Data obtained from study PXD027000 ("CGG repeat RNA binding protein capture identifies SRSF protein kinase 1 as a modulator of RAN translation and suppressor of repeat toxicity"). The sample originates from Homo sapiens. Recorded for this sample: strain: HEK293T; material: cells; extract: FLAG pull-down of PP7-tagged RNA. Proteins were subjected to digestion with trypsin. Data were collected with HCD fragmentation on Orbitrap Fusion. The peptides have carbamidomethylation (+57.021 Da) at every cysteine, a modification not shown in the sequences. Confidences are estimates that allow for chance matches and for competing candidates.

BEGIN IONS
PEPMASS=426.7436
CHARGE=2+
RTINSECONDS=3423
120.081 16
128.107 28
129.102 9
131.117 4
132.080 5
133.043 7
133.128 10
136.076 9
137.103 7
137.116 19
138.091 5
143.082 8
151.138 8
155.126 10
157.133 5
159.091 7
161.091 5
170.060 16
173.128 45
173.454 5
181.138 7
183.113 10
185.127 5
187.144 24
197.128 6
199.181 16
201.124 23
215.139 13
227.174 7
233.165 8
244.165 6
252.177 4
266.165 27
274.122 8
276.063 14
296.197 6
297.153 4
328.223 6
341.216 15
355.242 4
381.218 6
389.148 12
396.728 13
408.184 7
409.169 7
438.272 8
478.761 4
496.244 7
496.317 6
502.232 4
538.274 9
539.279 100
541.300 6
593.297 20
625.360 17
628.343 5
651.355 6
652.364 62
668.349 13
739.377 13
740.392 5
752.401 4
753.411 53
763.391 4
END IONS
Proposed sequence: VTILCDK(+4) [99%]
Modified residues: a SILAC label on K7 | Calculated monoisotopic mass: 851.4724 Da | Precursor error: +0.2 ppm | Matched intensity: 57% | Cleavages seen: 5 of 6 | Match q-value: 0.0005 | Stretches of unproven order: L4-C5
Peak identities: 539.28 [y4]; 652.36 [y5]; 753.41 [y6]; 173.13 [a2]; 266.17 [y2]; 187.14 [int. TI-CO]; 201.12 [b2]; 199.18 [int. IL-CO]; 276.06 [int. CD]; 215.14 [int. TI]; 389.15 [int. LCD]; 133.13 [y1-H2O]; 183.11 [b2-H2O]; 151.14 [y1]; 274.12 [int. LC]; 408.18 [y3-H2O]; 133.04 [Imm-C(cam)]; 227.17 [int. IL]; 409.17 [y3-NH3]; 296.20 [b3-H2O]; 197.13 [int. TI-H2O]; 328.22 [int. TIL]; 502.23 [int. ILCD]